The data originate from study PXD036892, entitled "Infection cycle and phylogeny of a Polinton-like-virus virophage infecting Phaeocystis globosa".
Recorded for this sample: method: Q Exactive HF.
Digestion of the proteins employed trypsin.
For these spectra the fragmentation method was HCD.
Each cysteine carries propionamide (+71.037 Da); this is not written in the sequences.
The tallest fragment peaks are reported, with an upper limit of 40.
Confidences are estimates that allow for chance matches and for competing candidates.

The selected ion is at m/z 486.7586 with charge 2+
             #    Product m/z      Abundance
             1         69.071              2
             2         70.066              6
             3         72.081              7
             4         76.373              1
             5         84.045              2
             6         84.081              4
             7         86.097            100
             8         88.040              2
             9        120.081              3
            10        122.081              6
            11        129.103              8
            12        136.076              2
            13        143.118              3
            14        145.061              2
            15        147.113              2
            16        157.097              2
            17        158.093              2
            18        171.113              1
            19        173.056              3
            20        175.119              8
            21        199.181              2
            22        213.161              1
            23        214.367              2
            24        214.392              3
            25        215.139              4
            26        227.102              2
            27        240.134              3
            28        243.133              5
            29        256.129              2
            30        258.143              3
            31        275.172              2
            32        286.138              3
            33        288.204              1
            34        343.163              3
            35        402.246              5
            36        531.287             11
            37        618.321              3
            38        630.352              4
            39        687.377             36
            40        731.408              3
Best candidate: DGIGVENLR [0.99]
Modified residues: none
Mass error: -1.0 ppm
Explained intensity: 78%
Cleavages seen: 7 of 8
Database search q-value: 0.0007
Observed mass: 971.503 Da
Residues whose order the peaks leave open: D1-G2
Marked peaks: 175.12 y1, 288.20 y2, 402.25 y3, 531.29 y4, 630.35 y5, 687.38 y6, 173.06 b2, 286.14 b3, 343.16 b4, 158.09 y1-NH3, 88.04 a1, 145.06 a2, 258.14 a3, 129.10 int. GV-CO, 143.12 int. GI-CO, 157.10 int. GV, 171.11 int. GI, 72.08 immonium V, 84.05 immonium E-H2O, 86.10 immonium L/I